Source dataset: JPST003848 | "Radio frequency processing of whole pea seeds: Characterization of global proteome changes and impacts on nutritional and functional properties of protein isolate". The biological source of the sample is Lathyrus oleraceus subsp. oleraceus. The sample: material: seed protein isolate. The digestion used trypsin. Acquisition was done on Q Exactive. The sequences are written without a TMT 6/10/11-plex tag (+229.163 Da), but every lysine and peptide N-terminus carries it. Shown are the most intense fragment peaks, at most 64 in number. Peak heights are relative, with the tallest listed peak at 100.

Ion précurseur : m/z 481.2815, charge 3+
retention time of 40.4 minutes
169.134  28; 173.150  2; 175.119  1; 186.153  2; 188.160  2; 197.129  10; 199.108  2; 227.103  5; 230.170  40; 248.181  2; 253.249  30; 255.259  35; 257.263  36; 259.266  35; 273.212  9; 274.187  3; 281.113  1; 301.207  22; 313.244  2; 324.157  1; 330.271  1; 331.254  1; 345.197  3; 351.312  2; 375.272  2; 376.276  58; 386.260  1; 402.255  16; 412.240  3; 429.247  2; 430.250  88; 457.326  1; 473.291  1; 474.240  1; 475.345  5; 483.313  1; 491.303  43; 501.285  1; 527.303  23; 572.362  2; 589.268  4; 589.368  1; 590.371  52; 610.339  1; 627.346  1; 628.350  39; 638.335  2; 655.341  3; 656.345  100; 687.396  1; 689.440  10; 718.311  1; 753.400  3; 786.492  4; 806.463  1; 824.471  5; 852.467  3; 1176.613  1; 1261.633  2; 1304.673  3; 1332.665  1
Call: AEPEPVVDK (high, 99%)
Chemical formula: C59[13C]8H110N12[15N]2O20
Calculated monoisotopic mass: 1440.8230 Da
Cleavages seen: 8 of 8
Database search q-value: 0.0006
Protein: Uncharacterized protein (KIW84_051073, A0A9D5ADD6)
Species: Pisum sativum
Measured neutral mass: 1440.823 Da
Peptide ends: one end was not made by the enzyme
Assigned peaks: int. PV-CO (169.134) | int. PV (197.129) | int. EP-CO (199.108) | int. EP (227.103) | cleaved tag (230.170) | a_1 (273.212) | b_1 (301.207) | int. PEP (324.157) | y_1 (376.276) | a_2 (402.255) | b_2-H2O (412.240) | b_2 (430.250) | y_2-H2O (473.291) | y_2 (491.303) | b_3 (527.303) | y_3-H2O (572.362) | y_3 (590.371) | a_4 (628.350) | b_4-H2O (638.335) | b_4 (656.345) | y_4 (689.440) | b_5 (753.400) | y_5 (786.492) | a_6 (824.471) | b_6 (852.467)